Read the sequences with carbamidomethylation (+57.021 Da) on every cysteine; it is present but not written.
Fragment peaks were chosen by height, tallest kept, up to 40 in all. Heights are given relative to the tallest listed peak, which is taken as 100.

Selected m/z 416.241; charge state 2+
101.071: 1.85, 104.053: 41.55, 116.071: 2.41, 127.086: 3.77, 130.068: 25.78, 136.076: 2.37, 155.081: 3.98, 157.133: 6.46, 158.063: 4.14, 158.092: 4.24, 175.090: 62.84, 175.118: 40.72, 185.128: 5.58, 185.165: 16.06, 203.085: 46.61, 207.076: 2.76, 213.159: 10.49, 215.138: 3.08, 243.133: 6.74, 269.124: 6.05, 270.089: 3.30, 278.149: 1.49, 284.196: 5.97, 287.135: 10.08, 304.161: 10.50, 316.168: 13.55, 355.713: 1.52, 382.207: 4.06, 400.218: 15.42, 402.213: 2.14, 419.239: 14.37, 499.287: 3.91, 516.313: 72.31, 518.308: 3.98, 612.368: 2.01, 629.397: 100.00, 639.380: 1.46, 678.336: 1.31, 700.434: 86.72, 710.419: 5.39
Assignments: 104.053: M immonium, 157.133: internal AL-CO, 158.092: y1-NH3, 175.090: a2, 175.118: y1, 185.128: internal AL, 185.165: internal LV-CO, 203.085: b2, 213.159: internal LV, 215.138: internal LE-CO, 243.133: internal LE, 284.196: internal ALV, 287.135: y2-NH3, 304.161: y2, 316.168: b3, 400.218: y3-NH3, 499.287: y4-NH3, 516.313: y4, 612.368: y5-NH3, 629.397: y5, 700.434: y6
Proposed sequence: MALVLER
Estimated probability: 99%
Next best: -
Modified residues: none
Theoretical neutral mass: 830.4684 Da
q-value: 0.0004
Observed mass: 830.467 Da

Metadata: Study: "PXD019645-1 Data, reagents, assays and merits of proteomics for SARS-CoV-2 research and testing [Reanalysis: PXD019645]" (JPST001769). Digestion: trypsin. Acquisition was done on Orbitrap Fusion Lumos.